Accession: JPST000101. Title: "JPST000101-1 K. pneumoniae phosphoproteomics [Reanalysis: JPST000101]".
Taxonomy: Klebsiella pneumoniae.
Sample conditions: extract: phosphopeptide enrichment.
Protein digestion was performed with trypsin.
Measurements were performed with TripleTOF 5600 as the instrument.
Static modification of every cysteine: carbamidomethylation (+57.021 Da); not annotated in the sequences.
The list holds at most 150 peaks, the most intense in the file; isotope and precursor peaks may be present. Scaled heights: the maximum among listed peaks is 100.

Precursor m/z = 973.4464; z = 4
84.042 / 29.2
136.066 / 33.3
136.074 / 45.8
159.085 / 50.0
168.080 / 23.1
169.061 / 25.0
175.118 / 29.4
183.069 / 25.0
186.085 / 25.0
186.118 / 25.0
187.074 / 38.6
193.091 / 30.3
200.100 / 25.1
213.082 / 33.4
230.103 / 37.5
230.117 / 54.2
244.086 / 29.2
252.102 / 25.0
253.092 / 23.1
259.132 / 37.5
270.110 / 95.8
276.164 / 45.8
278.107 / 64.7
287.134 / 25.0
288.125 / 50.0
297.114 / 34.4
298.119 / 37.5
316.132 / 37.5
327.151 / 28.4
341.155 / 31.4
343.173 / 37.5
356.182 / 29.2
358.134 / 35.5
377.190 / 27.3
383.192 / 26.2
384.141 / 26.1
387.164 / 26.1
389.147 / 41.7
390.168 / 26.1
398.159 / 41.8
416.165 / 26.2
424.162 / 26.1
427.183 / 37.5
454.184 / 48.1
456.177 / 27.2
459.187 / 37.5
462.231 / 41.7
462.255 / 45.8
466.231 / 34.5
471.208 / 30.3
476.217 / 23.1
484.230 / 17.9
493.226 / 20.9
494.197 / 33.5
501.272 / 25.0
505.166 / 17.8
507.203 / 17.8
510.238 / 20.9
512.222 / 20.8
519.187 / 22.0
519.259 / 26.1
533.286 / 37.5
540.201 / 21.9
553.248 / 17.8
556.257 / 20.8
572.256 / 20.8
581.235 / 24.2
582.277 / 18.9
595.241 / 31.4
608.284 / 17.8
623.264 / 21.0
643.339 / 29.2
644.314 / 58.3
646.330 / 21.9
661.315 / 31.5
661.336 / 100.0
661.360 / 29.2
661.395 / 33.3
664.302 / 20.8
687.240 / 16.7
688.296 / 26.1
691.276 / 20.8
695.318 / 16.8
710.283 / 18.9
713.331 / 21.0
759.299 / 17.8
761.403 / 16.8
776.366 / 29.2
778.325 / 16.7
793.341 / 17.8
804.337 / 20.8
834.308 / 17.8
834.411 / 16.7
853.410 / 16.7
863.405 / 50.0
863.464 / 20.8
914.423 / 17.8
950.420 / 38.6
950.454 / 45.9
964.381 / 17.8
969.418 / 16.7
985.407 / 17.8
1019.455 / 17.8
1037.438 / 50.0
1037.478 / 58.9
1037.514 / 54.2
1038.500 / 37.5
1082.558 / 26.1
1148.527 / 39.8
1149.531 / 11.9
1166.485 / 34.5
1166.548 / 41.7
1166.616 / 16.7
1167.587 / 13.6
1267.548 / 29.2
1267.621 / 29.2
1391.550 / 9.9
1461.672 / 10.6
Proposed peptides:
1) GETQINDQLTGYGQWEYNVQANNTESSSDQAWTR - 0.90
Formula: C164H240N48O63
Monoisotopic mass: 3889.7052 Da
Backbone bonds with an ion: 13 of 33
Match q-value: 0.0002
Neutral mass: 3889.756 Da
Peak identities: 136.074 immonium Y, 169.061 b2-18, 175.118 y1, 187.074 b2, 270.110 b3-18, 276.164 y2, 288.125 b3, 358.134 int NDQ, 398.159 b4-18, 462.255 y3, 510.238 y9-18^2, 533.286 y4, 643.339 y5-18, 644.314 y5-17, 661.336 y5, 776.366 y6, 863.405 y7, 950.420 y8, 1019.455 y9-18, 1037.478 y9, 1166.485 y10, 1267.548 y11